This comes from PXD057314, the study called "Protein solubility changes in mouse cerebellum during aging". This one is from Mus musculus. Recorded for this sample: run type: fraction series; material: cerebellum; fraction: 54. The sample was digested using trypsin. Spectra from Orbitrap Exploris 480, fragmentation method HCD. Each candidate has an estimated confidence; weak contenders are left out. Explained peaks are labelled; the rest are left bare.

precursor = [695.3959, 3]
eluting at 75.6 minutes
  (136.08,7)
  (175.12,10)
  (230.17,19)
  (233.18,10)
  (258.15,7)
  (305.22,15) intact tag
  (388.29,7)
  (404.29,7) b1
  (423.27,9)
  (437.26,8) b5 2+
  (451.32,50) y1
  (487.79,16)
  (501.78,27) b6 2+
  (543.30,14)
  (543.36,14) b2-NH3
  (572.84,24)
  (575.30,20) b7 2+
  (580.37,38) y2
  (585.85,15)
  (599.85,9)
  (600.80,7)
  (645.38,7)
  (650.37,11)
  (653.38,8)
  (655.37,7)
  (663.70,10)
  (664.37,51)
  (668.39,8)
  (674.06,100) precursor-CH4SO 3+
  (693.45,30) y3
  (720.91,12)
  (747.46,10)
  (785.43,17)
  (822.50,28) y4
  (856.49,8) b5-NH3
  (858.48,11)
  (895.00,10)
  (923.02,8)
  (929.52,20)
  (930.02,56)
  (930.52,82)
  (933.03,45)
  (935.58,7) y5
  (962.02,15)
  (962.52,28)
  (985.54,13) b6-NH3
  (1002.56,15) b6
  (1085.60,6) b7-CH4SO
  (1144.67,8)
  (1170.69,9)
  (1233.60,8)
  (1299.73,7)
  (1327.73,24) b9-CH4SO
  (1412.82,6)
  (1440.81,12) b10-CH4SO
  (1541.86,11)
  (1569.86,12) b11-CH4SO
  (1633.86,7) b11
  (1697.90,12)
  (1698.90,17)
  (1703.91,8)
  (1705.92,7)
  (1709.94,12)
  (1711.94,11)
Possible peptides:
1. [TMTpro]-VRPSEEM[Oxidation]IELEK[TMTpro]: 99%
PTMs: a TMTpro tag on the N-terminus, oxidation on M7 and a TMTpro tag on K12
Error: +8.5 ppm
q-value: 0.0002
Measured neutral mass: 2083.166 Da